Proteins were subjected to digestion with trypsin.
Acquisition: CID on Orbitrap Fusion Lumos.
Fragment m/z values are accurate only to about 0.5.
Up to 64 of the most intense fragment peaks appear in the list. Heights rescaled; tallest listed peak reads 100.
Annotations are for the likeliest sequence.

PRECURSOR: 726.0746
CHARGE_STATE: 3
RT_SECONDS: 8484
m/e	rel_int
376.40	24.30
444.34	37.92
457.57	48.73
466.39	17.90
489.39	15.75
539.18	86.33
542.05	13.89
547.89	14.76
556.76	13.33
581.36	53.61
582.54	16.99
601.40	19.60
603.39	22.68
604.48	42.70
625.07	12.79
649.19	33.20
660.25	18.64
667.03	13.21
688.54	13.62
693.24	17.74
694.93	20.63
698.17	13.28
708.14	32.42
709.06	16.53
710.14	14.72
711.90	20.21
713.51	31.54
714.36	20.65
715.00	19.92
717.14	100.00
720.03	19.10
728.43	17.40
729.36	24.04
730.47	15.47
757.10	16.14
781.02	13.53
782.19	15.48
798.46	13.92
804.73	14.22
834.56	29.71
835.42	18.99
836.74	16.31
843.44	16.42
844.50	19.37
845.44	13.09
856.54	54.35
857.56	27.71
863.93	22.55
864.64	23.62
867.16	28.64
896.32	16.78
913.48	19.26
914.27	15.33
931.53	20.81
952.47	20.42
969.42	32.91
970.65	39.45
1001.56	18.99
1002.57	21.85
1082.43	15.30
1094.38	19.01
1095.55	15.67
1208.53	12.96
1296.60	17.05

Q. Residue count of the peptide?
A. Its length is 17 residues.

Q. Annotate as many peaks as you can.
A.
444.34  y4
581.36  y5 +H
728.43  y6 +F
856.54  y7 +Q
542.05  y9++ +LL
667.03  y11++ +SY
603.39  b4
844.50  b6 +LQ
931.53  b7 +S
547.89  b8++ +Y
604.48  b9++ +L
798.46  b12++ +LQF
867.16  b13++ +H
1001.56  b16++ +GLV
913.48  b7-H2O
582.54  y5 isotope
845.44  b6 isotope
857.56  y7 isotope

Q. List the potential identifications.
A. (tmt)-TQSGLQSYLLQFHGLVR
ID confidence: secure

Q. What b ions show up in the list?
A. b4, b6, b7, b8, b9, b12, b13 and b16.

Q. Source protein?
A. Endothelial protein C receptor (PROCR, Q9UNN8), residues 82 to 98.

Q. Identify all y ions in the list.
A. y4, y5, y6, y7, y9 and y11.

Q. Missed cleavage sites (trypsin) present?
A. None were missed.